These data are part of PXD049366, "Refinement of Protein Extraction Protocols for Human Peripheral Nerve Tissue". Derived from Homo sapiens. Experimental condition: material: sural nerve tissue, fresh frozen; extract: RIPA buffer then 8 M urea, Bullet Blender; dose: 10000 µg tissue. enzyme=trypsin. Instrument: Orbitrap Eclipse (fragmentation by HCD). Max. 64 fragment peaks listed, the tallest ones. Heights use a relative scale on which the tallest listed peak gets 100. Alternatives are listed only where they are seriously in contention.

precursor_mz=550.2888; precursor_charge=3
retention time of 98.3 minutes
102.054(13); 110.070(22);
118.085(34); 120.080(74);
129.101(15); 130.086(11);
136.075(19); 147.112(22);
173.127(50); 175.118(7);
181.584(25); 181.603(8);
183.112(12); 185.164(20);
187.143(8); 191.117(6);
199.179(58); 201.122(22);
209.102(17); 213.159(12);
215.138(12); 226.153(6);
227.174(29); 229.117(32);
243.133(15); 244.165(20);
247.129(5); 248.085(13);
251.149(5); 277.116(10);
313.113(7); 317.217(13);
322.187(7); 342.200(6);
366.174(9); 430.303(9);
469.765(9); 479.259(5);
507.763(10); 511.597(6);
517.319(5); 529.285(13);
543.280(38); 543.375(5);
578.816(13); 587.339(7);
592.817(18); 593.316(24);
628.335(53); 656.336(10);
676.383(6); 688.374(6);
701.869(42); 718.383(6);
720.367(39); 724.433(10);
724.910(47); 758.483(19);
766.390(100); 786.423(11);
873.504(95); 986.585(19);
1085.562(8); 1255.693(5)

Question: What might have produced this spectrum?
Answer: LELVHHGPMAVAFEV (firm, 99%)

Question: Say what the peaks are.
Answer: [(102.05, "imm. E"), (110.07, "imm. H"), (118.09, "y1"), (120.08, "imm. F"), (215.14, "a2"), (229.12, "y2-H2O"), (243.13, "b2"), (247.13, "y2"), (342.20, "internal ELV"), (479.26, "internal ELVH"), (507.76, "b9++"), (543.28, "b10++"), (592.82, "b11++"), (593.32, "b11++ iso1"), (628.34, "b12++"), (701.87, "b13++"), (766.39, "y7"), (786.42, "b7"), (1085.56, "b10")]

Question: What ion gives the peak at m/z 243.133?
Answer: At m/z 243.133: b2, corresponding to the first 2 residues (LE), charge 1+.